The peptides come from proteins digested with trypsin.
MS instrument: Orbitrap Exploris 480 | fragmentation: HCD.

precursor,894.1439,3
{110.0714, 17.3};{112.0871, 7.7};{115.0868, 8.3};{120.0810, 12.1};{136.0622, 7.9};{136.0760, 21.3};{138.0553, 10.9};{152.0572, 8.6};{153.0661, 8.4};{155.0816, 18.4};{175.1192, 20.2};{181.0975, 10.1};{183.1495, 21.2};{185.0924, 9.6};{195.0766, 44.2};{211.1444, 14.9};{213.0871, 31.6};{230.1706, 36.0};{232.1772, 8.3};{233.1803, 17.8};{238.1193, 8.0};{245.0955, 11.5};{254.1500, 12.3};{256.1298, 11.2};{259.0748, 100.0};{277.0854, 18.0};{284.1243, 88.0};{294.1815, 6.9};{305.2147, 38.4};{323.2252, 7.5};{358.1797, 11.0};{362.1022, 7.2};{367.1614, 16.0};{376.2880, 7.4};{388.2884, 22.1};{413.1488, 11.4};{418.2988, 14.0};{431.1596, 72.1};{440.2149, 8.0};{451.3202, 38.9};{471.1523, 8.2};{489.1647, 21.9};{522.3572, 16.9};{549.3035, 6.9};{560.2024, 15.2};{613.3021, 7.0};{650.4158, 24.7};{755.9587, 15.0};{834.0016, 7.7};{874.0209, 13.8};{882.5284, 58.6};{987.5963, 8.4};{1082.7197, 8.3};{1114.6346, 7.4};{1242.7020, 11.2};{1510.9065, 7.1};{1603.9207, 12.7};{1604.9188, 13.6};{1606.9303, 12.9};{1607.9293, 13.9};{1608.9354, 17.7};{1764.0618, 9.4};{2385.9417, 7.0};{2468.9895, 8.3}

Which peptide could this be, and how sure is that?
{"(+42.01)-SM(+15.99)PDAM(+15.99)PLPGVGEELK(+304.21)QAK(+304.21)": 0.99}

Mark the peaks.
213.0871 [b(2)-CH4SO], 254.1500 [internal PGV], 259.0748 [b(2)-H2O], 277.0854 [b(2)], 284.1243 [internal PDA], 305.2147 [cleaved tag], 358.1797 [internal M(+15.99)PL], 431.1596 [internal M(+15.99)PDA], 440.2149 [internal PGVGE], 451.3202 [y(1)], 471.1523 [b(4)-H2O], 489.1647 [b(4)], 522.3572 [y(2)], 560.2024 [b(5)], 650.4158 [y(3)], 755.9587 [y(8) 2+], 834.0016 [y(10) 2+], 874.0209 [y(11)-NH3 2+], 882.5284 [y(11) 2+], 987.5963 [y(13) 2+], 1082.7197 [y(4)], 1510.9065 [y(8)], 1764.0618 [y(11)]

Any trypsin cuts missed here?
1 left uncut: after K16.

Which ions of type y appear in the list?
y1, y2, y3, y4, y8, y10, y11 and y13.